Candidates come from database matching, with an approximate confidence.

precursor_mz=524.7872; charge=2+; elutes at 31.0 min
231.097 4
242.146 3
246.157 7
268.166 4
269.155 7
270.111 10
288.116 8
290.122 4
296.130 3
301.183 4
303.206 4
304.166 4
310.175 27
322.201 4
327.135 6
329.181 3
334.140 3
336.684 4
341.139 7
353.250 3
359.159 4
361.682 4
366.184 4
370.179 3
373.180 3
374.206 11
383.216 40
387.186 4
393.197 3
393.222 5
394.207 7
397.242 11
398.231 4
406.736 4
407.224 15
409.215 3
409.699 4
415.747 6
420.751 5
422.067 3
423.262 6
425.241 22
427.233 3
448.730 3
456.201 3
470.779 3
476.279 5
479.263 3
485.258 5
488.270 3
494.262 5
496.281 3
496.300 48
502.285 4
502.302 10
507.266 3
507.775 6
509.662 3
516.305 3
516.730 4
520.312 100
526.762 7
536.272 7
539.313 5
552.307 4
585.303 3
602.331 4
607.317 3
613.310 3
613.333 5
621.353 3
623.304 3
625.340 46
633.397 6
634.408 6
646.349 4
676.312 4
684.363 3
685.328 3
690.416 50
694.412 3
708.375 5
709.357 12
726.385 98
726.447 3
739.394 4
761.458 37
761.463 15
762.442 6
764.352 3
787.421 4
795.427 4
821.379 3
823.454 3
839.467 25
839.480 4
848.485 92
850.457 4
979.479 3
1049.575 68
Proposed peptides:
#1 AESAGLPLYK - 0.99
Calculated mass: 1047.5601 Da
Mass error: -0.2 ppm
Intensity explained: 36%
Protein's organism: Caulobacter vibrioides
Neutral mass: 1047.560 Da
Stretches of unproven order: A1-E2, Y9-K10
Labelled peaks: 520.312 y4 | 848.485 y8 | 690.416 y6 | 761.458 y7 | 310.175 y2 | 374.206 int. PLY | 270.111 b3-H2O | 502.302 y4-H2O | 288.116 b3 | 341.139 b4-H2O | 633.397 y5 | 423.262 y3 | 415.747 y8-H2O++ | 739.394 b8 | 359.159 b4 | 268.166 int. GLP | 329.181 int. SAGL

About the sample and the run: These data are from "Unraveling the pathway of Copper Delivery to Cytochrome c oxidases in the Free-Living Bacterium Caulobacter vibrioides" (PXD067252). The sample was taken from Caulobacter vibrioides NA1000. The digest was prepared with trypsin. Analysis was carried out on timsTOF Pro.